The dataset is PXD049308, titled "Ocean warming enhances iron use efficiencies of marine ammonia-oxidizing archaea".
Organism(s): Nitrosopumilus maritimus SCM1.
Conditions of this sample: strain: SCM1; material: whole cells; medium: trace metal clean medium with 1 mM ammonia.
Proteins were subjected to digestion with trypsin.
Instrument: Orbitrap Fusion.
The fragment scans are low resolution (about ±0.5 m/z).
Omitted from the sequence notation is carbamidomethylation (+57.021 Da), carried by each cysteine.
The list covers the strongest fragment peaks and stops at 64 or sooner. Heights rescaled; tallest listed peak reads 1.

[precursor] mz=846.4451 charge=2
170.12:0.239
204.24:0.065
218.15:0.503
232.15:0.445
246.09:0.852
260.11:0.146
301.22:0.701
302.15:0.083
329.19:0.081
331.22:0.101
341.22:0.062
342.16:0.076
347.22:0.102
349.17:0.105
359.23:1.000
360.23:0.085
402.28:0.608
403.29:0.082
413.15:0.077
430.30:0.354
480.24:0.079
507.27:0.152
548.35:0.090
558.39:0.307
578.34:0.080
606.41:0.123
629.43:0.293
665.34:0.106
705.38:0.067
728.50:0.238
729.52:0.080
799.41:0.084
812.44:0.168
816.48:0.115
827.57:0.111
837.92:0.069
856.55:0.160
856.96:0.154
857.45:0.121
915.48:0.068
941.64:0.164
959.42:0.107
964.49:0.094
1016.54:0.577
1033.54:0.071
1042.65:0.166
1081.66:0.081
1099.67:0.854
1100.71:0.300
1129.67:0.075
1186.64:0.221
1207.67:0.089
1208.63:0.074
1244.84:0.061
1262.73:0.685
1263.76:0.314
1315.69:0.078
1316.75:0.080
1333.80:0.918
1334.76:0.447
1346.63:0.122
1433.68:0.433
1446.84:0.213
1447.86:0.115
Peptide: NMIAYGTNVVAGVTPGK
How sure: 99%
Also possible: -
Calculated mass: 1690.8712 Da; Matched intensity: 69%; Backbone bonds with an ion: 13 of 16; Organism: Nitrosopumilus maritimus; Stretches of unproven order: N1-M2, G12-V13, G16-K17
Fragment matches: 204.24 [y2], 218.15 [a2], 246.09 [b2], 301.22 [y3], 331.22 [a3], 341.22 [b3-H2O], 342.16 [b3-NH3], 359.23 [b3], 360.23 [b3 13C], 402.28 [y4], 403.29 [y4 13C], 413.15 [b4-NH3], 430.30 [b4], 558.39 [y6], 629.43 [y7], 728.50 [y8], 729.52 [y8 13C], 827.57 [y9], 941.64 [y10], 964.49 [b9], 1042.65 [y11], 1081.66 [y12-H2O], 1099.67 [y12], 1100.71 [y12 13C], 1244.84 [y13-H2O], 1262.73 [y13], 1263.76 [y13 13C], 1315.69 [y14-H2O], 1316.75 [y14-NH3], 1333.80 [y14], 1334.76 [y14 13C], 1446.84 [y15], 1447.86 [y15 13C]